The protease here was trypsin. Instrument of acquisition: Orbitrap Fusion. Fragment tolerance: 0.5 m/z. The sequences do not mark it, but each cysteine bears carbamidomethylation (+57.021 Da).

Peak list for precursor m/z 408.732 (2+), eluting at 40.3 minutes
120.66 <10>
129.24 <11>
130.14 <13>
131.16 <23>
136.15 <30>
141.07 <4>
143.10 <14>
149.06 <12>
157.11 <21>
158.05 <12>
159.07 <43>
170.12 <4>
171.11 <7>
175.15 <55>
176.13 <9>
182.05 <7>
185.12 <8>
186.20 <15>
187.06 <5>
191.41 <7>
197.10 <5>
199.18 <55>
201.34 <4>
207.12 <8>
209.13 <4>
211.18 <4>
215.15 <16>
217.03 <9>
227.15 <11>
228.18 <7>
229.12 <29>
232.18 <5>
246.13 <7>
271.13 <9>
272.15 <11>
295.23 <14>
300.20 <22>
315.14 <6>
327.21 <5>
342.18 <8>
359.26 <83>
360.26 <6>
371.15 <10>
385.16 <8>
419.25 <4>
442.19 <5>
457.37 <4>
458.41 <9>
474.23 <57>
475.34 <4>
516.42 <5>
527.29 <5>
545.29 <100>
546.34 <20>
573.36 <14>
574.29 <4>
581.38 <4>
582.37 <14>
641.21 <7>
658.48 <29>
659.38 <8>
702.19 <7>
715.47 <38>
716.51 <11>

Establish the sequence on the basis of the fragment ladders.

With m/z 408.732 and charge 2+, the precursor has a neutral mass of 815.449 Da.

y-ion ladder, read starting at the C-terminus, from H2O plus a proton (19.018):
y1 175.15: +156.13 = R
y2 246.13: +70.98 = A
y3 359.26: +113.13 = L/I
y4 474.23: +114.97 = D
y5 545.29: +71.06 = A
y6 658.48: +113.19 = L/I
y7 715.47: +56.99 = G
Spacing between the final y ion and MH+: 100.99 = T

The b ions, taken from the N-terminus, build up from a proton (1.007):
b2 159.07: +158.06 = a gap that could be A + S, or G + T
b3 272.15: +113.08 = L/I

Peptide: TGLADLAR | calculated mass: 815.450 Da. The steps do not tell L from I, so the letters chosen there are not shown by the ladders.

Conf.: 0.99
Peaks accounted for: 545.29 [y5]; 359.26 [y3]; 474.23 [y4]; 175.15 [y1]; 159.07 [b2]; 715.47 [y7]; 229.12 [y2-NH3]; 658.48 [y6]; 131.16 [a2]; 157.11 [y1-H2O]; 546.34 [y5 iso1]; 272.15 [b3]; 716.51 [y7 iso1]; 659.38 [y6 iso1]; 342.18 [y3-NH3]; 246.13 [y2]; 360.26 [y3 iso1]; 527.29 [y5-H2O]; 475.34 [y4 iso1]; 141.07 [b2-H2O]